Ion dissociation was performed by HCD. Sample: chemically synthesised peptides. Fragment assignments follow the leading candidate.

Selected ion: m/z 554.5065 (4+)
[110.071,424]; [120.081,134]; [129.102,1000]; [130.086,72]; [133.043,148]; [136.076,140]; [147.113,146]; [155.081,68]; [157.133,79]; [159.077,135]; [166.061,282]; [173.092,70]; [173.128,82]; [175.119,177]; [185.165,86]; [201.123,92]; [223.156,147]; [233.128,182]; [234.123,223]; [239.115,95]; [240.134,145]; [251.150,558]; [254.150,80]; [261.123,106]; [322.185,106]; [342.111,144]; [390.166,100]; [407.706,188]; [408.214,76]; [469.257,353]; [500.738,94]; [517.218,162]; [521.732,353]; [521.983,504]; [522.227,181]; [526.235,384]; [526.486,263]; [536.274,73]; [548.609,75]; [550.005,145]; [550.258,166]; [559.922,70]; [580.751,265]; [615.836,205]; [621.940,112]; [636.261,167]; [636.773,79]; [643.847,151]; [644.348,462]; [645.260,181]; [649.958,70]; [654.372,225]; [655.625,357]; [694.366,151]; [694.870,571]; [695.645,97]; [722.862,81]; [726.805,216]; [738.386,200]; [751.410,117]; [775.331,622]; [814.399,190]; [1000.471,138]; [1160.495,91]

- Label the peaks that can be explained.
  H immonium at 110.07, F immonium at 120.08, C(cam) immonium at 133.04, Y immonium at 136.08, int TG at 159.08, y1 at 175.12, a2 at 223.16, int PY-CO at 233.13, int HT at 239.12, b2 at 251.15, int PY at 261.12, y2 at 322.19, int PYE at 390.17, y6^2+ at 407.71, y3 at 469.26, y8^2+ at 500.74, y12^3+ at 517.22, y17^4+ at 526.24, y17^4+ iso1 at 526.49, precursor-H2O^4+ at 550.01, precursor-NH3^4+ at 550.26, y13^3+ at 559.92, y9^2+ at 580.75, y15^3+ at 621.94, y10-H2O^2+ at 636.26, y5 at 654.37, y16^3+ at 655.63, y11^2+ at 726.81, y12^2+ at 775.33, y6 at 814.40, y8 at 1000.47, y9 at 1160.50

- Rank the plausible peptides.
  1) IHTGEKPYEC(+57.02)GEC(+57.02)GKFFR, probability 99%